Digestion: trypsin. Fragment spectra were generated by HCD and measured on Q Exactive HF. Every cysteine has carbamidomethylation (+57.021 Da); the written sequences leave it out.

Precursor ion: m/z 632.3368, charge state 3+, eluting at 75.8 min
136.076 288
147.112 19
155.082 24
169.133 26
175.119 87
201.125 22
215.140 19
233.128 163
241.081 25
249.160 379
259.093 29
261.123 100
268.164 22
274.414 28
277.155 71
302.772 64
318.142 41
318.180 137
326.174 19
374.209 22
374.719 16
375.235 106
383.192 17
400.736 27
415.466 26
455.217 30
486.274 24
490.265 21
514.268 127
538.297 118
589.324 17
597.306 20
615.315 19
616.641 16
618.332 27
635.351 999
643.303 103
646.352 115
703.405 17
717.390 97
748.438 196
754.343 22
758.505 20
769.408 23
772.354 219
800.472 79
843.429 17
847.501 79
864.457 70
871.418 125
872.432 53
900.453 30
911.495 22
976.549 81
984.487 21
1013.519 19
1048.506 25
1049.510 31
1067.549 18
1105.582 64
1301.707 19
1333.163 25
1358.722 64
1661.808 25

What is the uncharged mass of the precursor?
1893.989 Da, obtained as 3 × (m/z − 1.00728).

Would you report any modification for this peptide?
No, nothing to report.

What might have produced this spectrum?
1. YIPYGPVEEVLPYLSR	0.99

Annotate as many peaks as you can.
136.076 = imm. Y; 155.082 = internal GP; 175.119 = y1; 201.125 = internal LS; 233.128 = internal PY-CO; 241.081 = internal EE-H2O; 249.160 = a2; 259.093 = internal EE; 261.123 = internal PY; 277.155 = b2; 318.142 = internal PYG; 318.180 = y5^2+; 326.174 = internal PVE; 374.209 = b3; 374.719 = y6^2+; 375.235 = y3; 383.192 = internal GPVE; 455.217 = internal PVEE; 514.268 = internal PYGPV; 538.297 = y4; 618.332 = y5-NH3; 635.351 = y5; 748.438 = y6; 847.501 = y7; 976.549 = y8; 1048.506 = b9; 1049.510 = b9 isotope; 1105.582 = y9; 1301.707 = y11; 1358.722 = y12

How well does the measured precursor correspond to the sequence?
The computed m/z is 632.3365; the error is therefore +0.5 ppm.

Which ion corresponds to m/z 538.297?
The peak at m/z 538.297 belongs to y4, i.e. the last 4 residues (YLSR), charge 1+.

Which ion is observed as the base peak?
Assignment for m/z 635.351: y5, i.e. the last 5 residues (PYLSR), charge 1+.

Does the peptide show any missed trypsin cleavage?
None.